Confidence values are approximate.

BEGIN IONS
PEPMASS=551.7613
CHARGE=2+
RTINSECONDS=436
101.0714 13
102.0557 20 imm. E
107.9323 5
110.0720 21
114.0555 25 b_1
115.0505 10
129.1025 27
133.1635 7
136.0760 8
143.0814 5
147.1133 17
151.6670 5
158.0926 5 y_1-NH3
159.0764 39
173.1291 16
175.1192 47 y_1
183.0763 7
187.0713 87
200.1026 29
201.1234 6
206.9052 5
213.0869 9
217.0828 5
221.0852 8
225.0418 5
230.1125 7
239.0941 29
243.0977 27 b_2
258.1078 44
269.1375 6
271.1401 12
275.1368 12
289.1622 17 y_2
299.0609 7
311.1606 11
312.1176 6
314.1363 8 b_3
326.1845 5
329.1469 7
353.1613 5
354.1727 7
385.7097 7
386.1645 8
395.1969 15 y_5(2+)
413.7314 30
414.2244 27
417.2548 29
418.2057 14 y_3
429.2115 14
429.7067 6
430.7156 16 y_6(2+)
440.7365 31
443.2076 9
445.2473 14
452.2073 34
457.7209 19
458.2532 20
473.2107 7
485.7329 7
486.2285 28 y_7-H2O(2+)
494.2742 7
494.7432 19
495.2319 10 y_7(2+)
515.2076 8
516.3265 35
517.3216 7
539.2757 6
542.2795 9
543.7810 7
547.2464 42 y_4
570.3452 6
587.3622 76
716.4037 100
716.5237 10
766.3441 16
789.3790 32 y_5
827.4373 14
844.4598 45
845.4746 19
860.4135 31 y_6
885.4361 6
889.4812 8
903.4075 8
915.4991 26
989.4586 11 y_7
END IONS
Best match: (+42.01)-AEAK(+114.04)EENR [99%]
Formula: C43H71N15O19; Theoretical neutral mass: 1101.5051 Da; Matched intensity: 23%; Cleavages seen: 7 of 7; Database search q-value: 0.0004; Observed mass: 1101.508 Da

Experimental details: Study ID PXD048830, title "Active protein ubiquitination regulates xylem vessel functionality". The material is from Arabidopsis thaliana. Urea lysis, filter-aided trypsin digestion, K-ε-GG immunoaffinity enrichment of ubiquitinated peptides, label-free; EASY-nLC 1200 C18 115 min gradient, Q Exactive Plus, data-dependent TOP15. Recorded for this sample: material: seedling; treatment: dexamethasone (DEX); dose: 10 uM; time: 6 h; medium: Murashige and Skoog medium; extract: ubiquitin remnant (K-ε-GG) peptide immunoprecipitation. Protein cleavage by trypsin. Fragment spectra were generated by HCD and measured on Q Exactive Plus.